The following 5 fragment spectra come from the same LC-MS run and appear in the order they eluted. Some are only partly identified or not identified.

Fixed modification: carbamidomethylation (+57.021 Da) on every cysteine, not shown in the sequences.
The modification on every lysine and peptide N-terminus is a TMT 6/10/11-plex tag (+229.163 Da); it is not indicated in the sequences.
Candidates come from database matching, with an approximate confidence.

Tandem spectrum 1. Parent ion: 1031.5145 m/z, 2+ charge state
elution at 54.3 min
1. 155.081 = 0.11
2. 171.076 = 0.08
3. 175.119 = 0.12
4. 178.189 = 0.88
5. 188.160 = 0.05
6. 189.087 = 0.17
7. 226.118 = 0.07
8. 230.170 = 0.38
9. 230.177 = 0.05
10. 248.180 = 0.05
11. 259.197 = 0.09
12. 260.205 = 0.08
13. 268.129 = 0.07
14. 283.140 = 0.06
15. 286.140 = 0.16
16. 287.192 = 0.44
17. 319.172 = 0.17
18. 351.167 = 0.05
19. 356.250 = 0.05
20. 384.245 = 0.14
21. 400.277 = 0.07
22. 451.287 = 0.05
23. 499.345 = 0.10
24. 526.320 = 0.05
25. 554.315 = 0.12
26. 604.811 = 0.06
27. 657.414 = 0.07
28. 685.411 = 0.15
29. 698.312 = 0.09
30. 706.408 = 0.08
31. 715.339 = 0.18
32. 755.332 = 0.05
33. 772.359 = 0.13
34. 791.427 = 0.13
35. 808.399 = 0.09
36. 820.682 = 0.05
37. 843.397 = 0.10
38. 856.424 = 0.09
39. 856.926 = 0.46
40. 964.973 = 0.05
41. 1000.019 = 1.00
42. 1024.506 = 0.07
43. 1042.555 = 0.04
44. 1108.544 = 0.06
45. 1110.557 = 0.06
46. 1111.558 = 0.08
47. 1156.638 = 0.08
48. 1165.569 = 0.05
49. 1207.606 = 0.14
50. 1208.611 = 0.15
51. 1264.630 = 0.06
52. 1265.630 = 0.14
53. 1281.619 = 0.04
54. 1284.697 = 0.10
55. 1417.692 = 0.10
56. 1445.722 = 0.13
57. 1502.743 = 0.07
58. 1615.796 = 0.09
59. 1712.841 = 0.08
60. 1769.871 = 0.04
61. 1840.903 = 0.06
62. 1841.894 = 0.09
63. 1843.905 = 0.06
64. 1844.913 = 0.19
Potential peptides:
1) GPP[Oxidation]GPM[Oxidation]GPPGLAGPP[Oxidation]GESGR (0.60)
2) GPP[Oxidation]GP[Oxidation]MGPPGLAGPP[Oxidation]GESGR (0.10)
The site of the modification is ambiguous.
Ions assigned, assuming the first: 175.119 -> y1 | 319.172 -> y3 | 715.339 -> y7 | 772.359 -> y8 | 843.397 -> y9 | 1110.557 -> y12 | 1207.606 -> y13 | 1264.630 -> y14 | 287.192 -> b1 | 384.245 -> b2 | 554.315 -> b4 | 698.312 -> y7-NH3 | 755.332 -> y8-NH3 | 791.427 -> b7-CH4SO | 1042.555 -> b10-CH4SO | 259.197 -> a1 | 356.250 -> a2 | 526.320 -> a4 | 226.118 -> int AGP | 268.129 -> int PP[Oxidation]G | 230.170 -> whole tag | 1111.558 -> y12 isotope | 1208.611 -> y13 isotope

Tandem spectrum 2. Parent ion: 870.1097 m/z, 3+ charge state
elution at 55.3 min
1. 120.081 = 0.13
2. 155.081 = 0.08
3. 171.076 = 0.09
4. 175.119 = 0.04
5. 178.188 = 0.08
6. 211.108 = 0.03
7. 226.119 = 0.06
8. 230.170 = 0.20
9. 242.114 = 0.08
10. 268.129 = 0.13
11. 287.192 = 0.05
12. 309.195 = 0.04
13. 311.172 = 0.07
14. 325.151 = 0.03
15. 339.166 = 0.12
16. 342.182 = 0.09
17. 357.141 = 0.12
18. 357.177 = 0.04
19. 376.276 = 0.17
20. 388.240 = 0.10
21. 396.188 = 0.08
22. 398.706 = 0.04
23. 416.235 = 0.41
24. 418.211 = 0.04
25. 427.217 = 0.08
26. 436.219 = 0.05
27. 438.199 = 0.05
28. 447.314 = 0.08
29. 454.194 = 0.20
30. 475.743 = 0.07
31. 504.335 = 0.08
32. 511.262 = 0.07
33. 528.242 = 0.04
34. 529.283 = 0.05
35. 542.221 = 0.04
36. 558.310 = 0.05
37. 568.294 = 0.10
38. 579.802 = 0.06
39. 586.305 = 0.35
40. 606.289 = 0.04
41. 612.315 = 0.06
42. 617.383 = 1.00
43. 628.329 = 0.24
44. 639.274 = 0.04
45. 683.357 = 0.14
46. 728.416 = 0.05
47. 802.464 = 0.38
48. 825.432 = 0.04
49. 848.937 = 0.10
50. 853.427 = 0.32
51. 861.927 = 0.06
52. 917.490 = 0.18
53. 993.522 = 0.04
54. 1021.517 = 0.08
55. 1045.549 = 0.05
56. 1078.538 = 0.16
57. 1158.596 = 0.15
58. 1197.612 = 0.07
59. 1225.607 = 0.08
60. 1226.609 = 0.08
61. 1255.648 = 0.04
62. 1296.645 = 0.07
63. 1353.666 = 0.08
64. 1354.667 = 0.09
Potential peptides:
1) GEP[Oxidation]GPP[Oxidation]GPAGFAGPP[Oxidation]GADGQP[Oxidation]GAK (0.75)
Ions assigned: 376.276 -> y1 | 447.314 -> y2 | 504.335 -> y3 | 617.383 -> y4 | 309.195 -> y4++ | 802.464 -> y6 | 917.490 -> y7 | 1045.549 -> y9 | 1158.596 -> y10 | 579.802 -> y10++ | 1255.648 -> y11 | 628.329 -> y11++ | 287.192 -> b1 | 416.235 -> b2 | 529.283 -> b3 | 586.305 -> b4 | 683.357 -> b5 | 853.427 -> b7 | 1021.517 -> b9 | 1078.538 -> b10 | 1225.607 -> b11 | 1296.645 -> b12 | 1353.666 -> b13 | 728.416 -> y5-NH3 | 568.294 -> b4-H2O | 388.240 -> a2 | 558.310 -> a4 | 825.432 -> a7 | 993.522 -> a9 | 1197.612 -> a11 | 155.081 -> int GP | 171.076 -> int P[Oxidation]G | 211.108 -> int PP[Oxidation] | 226.119 -> int GPA | 242.114 -> int QP[Oxidation] | 268.129 -> int P[Oxidation]GP | 325.151 -> int GPP[Oxidation]G | 339.166 -> int P[Oxidation]GPA | 357.141 -> int P[Oxidation]GAD | 396.188 -> int P[Oxidation]GPAG | 436.219 -> int PP[Oxidation]GPA | 438.199 -> int P[Oxidation]GPP[Oxidation]G | 454.194 -> int PP[Oxidation]GAD | 542.221 -> int P[Oxidation]GADGQ | 120.081 -> Imm-F | 230.170 -> whole tag | 1226.609 -> b11 isotope | 1354.667 -> b13 isotope

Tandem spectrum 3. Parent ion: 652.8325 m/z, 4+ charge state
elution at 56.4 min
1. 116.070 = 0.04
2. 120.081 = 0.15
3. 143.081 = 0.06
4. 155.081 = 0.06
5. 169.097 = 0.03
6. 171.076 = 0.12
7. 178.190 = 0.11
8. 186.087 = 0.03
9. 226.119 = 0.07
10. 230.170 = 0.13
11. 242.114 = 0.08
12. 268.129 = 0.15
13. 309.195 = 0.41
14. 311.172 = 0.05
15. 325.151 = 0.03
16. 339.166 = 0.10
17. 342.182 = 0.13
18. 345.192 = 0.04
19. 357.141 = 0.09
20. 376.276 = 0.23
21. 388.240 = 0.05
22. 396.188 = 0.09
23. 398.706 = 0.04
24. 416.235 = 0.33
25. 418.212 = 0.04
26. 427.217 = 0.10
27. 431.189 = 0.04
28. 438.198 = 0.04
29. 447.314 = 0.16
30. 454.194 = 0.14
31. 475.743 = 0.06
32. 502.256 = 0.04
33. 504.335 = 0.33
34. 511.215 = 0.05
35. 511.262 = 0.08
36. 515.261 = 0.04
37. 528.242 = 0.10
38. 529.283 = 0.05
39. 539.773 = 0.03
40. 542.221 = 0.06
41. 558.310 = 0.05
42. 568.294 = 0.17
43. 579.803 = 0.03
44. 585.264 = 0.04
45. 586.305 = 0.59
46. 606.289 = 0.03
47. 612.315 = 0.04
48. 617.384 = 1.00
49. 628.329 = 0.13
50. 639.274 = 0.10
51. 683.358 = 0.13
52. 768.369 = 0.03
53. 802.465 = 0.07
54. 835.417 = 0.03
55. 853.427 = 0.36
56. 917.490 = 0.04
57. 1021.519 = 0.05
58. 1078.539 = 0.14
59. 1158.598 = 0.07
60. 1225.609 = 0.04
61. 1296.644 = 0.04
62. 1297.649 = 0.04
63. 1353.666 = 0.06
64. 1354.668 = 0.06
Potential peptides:
1) GEP[Oxidation]GPP[Oxidation]GPAGFAGPP[Oxidation]GADGQP[Oxidation]GAK (0.75)
Ions assigned: 376.276 -> y1 | 447.314 -> y2 | 504.335 -> y3 | 617.384 -> y4 | 309.195 -> y4++ | 802.465 -> y6 | 917.490 -> y7 | 1158.598 -> y10 | 579.803 -> y10++ | 628.329 -> y11++ | 416.235 -> b2 | 529.283 -> b3 | 586.305 -> b4 | 683.358 -> b5 | 853.427 -> b7 | 1021.519 -> b9 | 1078.539 -> b10 | 1225.609 -> b11 | 1296.644 -> b12 | 1353.666 -> b13 | 568.294 -> b4-H2O | 835.417 -> b7-H2O | 388.240 -> a2 | 558.310 -> a4 | 143.081 -> int P[Oxidation]G-CO | 155.081 -> int GP | 169.097 -> int PA | 171.076 -> int P[Oxidation]G | 186.087 -> int GQ | 226.119 -> int GPA | 242.114 -> int QP[Oxidation] | 268.129 -> int P[Oxidation]GP | 325.151 -> int GPP[Oxidation]G | 339.166 -> int P[Oxidation]GPA | 357.141 -> int P[Oxidation]GAD | 396.188 -> int P[Oxidation]GPAG | 438.198 -> int P[Oxidation]GPP[Oxidation]G | 454.194 -> int PP[Oxidation]GAD | 511.215 -> int PP[Oxidation]GADG | 542.221 -> int P[Oxidation]GADGQ | 120.081 -> Imm-F | 230.170 -> whole tag | 1297.649 -> b12 isotope | 1354.668 -> b13 isotope

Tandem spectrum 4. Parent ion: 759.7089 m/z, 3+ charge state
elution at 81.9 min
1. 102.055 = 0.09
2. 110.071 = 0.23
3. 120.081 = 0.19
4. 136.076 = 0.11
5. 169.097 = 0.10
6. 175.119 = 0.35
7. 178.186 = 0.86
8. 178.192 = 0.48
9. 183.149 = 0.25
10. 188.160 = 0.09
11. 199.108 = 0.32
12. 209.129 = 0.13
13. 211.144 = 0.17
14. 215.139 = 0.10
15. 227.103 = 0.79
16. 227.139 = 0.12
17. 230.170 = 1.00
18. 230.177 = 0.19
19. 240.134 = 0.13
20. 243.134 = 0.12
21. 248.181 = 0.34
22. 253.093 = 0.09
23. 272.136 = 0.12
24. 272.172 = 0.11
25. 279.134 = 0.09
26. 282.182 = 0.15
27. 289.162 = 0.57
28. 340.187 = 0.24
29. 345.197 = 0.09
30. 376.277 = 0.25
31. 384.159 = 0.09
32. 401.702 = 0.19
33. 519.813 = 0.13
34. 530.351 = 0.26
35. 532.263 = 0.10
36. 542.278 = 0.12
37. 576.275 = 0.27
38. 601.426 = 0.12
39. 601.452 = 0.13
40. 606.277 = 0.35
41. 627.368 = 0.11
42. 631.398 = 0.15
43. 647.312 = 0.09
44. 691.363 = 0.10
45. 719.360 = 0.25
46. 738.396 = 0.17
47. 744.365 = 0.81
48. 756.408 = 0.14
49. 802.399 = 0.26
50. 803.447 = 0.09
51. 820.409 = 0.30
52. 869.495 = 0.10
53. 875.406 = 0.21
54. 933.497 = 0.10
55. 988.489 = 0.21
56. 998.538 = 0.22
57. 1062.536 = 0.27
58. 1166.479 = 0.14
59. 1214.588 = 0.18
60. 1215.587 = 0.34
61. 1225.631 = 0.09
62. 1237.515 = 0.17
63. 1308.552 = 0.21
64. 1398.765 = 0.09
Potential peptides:
1) DM[Oxidation]NLTLEPEIMPAATDNR with an M+1 precursor (0.99)
Ions assigned: 175.119 -> y1 | 289.162 -> y2 | 576.275 -> y5 | 647.312 -> y6 | 744.365 -> y7 | 875.406 -> y8 | 988.489 -> y9 | 1214.588 -> y11 | 345.197 -> b1 | 606.277 -> b3 | 719.360 -> b4 | 820.409 -> b5 | 933.497 -> b6 | 1062.536 -> b7 | 272.136 -> y2-NH3 | 542.278 -> b3-CH4SO | 756.408 -> b5-CH4SO | 802.399 -> b5-H2O | 869.495 -> b6-CH4SO | 998.538 -> b7-CH4SO | 691.363 -> a4 | 240.134 -> int PAA | 340.187 -> int LEP | 102.055 -> Imm-E | 230.170 -> whole tag | 1215.587 -> y11 isotope

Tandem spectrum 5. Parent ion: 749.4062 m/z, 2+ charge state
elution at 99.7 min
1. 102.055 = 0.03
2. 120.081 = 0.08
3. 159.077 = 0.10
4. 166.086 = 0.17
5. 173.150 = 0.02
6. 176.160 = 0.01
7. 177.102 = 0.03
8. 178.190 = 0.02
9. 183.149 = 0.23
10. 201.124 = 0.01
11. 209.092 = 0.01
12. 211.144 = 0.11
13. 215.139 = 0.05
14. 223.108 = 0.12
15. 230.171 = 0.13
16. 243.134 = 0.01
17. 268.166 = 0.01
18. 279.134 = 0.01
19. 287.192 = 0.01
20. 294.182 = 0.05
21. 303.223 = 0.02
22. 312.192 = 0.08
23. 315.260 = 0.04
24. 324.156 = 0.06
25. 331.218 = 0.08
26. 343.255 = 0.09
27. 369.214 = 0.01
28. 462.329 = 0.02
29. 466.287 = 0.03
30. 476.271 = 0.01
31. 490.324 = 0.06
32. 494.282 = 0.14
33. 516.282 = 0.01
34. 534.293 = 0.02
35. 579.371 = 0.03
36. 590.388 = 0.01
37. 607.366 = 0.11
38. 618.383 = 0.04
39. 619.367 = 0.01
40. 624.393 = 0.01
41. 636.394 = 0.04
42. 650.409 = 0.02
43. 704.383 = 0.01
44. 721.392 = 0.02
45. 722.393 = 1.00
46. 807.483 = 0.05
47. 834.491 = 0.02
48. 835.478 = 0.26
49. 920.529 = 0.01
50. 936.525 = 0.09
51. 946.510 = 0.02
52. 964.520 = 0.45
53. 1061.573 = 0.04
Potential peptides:
1) TYLDIEPITGF (0.99)
Ions assigned: 166.086 -> y1 | 223.108 -> y2 | 324.156 -> y3 | 534.293 -> y5 | 331.218 -> b1 | 494.282 -> b2 | 607.366 -> b3 | 722.393 -> b4 | 835.478 -> b5 | 964.520 -> b6 | 1061.573 -> b7 | 516.282 -> y5-H2O | 476.271 -> b2-H2O | 704.383 -> b4-H2O | 946.510 -> b6-H2O | 303.223 -> a1 | 466.287 -> a2 | 579.371 -> a3 | 807.483 -> a5 | 936.525 -> a6 | 159.077 -> int TG | 183.149 -> int PI-CO | 211.144 -> int PI | 215.139 -> int IT | 243.134 -> int IE | 294.182 -> int PIT-H2O | 312.192 -> int PIT | 369.214 -> int PITG | 102.055 -> Imm-E | 120.081 -> Imm-F | 230.171 -> whole tag

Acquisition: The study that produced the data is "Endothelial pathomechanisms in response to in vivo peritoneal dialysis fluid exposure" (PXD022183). Origin (species): Homo sapiens. The study examines how exposure to conventional glucose-based peritoneal dialysis fluid changes the proteome of peritoneal vascular endothelium. Omental arterioles were micro-dissected from biopsies of children on peritoneal dialysis and of age-matched controls with normal renal function, then compared by TMT multiplexed proteomics; a parallel in vitro endothelial cell model tested dialysis fluid with and without alanyl-glutamine. The peptides come from proteins digested with trypsin. For these measurements the instrument was Q Exactive and fragmentation was done by HCD.